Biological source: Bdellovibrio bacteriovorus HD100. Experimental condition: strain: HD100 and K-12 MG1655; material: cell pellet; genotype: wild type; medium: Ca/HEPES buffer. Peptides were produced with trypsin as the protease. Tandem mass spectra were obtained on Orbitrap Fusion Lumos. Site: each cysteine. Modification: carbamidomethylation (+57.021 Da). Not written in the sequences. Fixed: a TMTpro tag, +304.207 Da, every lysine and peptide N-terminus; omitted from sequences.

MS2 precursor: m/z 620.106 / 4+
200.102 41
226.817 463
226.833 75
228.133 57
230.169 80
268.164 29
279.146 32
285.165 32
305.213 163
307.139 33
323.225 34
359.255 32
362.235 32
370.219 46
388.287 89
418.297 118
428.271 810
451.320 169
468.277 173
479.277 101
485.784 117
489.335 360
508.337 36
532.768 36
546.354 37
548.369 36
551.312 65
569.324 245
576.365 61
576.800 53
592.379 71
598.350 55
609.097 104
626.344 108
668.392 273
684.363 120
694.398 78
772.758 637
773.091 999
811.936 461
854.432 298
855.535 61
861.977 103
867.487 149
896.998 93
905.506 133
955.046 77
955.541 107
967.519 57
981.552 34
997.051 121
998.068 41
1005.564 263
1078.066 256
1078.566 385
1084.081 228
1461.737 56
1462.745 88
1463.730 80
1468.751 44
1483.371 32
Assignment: YTVAQLLEREDFTKR 90%
Mods: only the fixed ones; Calculated mass: 2476.3935 Da; Explained intensity: 37%; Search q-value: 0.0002; Protein match: Tyrosine--tRNA ligase (tyrS, Q6MNQ2); Location: 145-159; Taxon: Bdellovibrio bacteriovorus; Precursor neutral mass: 2476.395 Da; Stretches of unproven order: A4-Q5, L6-E10, F12-R15
Assigned peaks: 855.535 [y4] | 428.271 [y4²⁺] | 485.784 [y5²⁺] | 905.506 [y12²⁺] | 955.046 [y13²⁺] | 1005.564 [y14²⁺] | 468.277 [b1] | 569.324 [b2] | 668.392 [b3] | 867.487 [b5] | 811.936 [b11²⁺] | 684.363 [y8-NH3²⁺] | 896.998 [y12-NH3²⁺] | 997.051 [y14-NH3²⁺] | 551.312 [b2-H2O] | 305.213 [intact tag] | 955.541 [y13²⁺+i]